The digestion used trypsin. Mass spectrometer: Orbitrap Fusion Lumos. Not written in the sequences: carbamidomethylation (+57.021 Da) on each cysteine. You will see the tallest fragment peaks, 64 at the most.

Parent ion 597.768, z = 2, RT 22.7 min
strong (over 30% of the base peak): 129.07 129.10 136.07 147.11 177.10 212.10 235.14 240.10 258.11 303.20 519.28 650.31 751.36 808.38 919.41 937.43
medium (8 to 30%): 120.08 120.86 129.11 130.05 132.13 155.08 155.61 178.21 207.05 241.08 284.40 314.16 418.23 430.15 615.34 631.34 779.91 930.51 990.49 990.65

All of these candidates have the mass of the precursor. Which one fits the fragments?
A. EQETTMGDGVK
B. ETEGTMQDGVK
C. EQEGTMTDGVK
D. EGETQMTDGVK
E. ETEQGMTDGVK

C, i.e. EQEGTMTDGVK. How many b and y ions does each candidate match? 6 for A, 3 for B, 9 for C, 5 for D and 5 for E.

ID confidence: 0.99
Peak assignments: 129.10 y1-H2O, 147.11 y1, 240.10 b2-H2O, 241.08 b2-NH3, 258.11 b2, 303.20 y3, 418.23 y4, 519.28 y5, 650.31 y6, 751.36 y7, 808.38 y8, 919.41 y9-H2O, 937.43 y9